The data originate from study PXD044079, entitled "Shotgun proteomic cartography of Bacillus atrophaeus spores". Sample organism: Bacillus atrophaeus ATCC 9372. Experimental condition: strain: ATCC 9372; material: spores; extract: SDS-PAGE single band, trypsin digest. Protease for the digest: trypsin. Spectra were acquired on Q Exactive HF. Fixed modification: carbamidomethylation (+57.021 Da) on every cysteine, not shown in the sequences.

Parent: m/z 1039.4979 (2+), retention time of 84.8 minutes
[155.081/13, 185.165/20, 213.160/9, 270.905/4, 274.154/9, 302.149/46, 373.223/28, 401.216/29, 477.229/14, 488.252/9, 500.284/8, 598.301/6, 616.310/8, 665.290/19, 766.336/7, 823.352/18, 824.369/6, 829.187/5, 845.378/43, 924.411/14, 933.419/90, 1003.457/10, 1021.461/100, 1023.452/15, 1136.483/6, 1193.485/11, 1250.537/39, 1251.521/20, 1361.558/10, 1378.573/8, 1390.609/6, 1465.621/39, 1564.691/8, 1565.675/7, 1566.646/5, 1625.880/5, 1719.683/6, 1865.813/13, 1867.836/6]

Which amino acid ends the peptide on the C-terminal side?
Lysine (K).

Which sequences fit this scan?
VIPGFVSQGGDPTGTGMGGSEK
Estimated probability: 99%
Runners-up: none

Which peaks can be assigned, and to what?
  1021.461 y11
  933.419 y20(2+)
  302.149 PGF internal
  1250.537 y14
  1465.621 y16
  401.216 PGFV internal
  185.165 a2
  665.290 y7
  823.352 y9
  924.411 y10
  477.229 y5
  155.081 PG internal
  1865.813 y20
  1003.457 y11-H2O
  1361.558 y15-NH3
  488.252 PGFVS internal
  213.160 b2
  1564.691 y17
  1378.573 y15
  616.310 PGFVSQ internal
  766.336 y8
  1136.483 y12

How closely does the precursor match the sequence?
From the calculated m/z, 1039.4966, an error of +1.3 ppm follows.